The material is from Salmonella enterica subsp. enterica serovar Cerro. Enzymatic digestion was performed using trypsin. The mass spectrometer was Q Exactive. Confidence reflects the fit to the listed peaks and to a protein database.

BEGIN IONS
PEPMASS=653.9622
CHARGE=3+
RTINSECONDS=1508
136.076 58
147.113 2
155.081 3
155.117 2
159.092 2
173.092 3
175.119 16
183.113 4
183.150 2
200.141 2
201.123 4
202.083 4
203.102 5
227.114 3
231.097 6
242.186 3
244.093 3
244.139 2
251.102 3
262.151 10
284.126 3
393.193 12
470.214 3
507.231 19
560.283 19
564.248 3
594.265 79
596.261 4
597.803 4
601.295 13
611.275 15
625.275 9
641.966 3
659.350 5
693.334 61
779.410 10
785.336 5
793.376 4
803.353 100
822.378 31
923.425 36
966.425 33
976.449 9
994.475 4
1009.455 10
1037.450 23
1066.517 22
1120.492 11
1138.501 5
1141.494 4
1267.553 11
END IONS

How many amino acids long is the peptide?
The peptide has 17 residues.

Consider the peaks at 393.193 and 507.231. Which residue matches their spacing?
Delta = 114.038; match: asparagine (N) (residue mass 114.043).

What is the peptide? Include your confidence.
SRIEDSDYATEVSNMSR (99%)

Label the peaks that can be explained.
{"y1": 175.119, "y2": 262.151, "y3": 393.193, "y4": 507.231, "y5": 594.265, "y6": 693.334, "y7": 822.378, "y8": 923.425, "b2": 244.139, "b5": 601.295, "b7": 803.353, "b8": 966.425, "b9": 1037.450, "b10": 1138.501, "b11": 1267.553, "y9-H2O": 976.449, "b2-NH3": 227.114, "b7-H2O": 785.336, "b10-H2O": 1120.492, "b11-H2O++": 625.275, "a9": 1009.455, "internal AT-H2O": 155.081, "internal AT": 173.092, "internal SN": 202.083, "internal TE-CO": 203.102, "internal TE": 231.097, "imm Y": 136.076}

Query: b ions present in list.
b2, b5, b7, b8, b9, b10 and b11.

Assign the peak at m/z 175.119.
The ion y1 accounts for m/z 175.119: the last residue (R), charge 1+.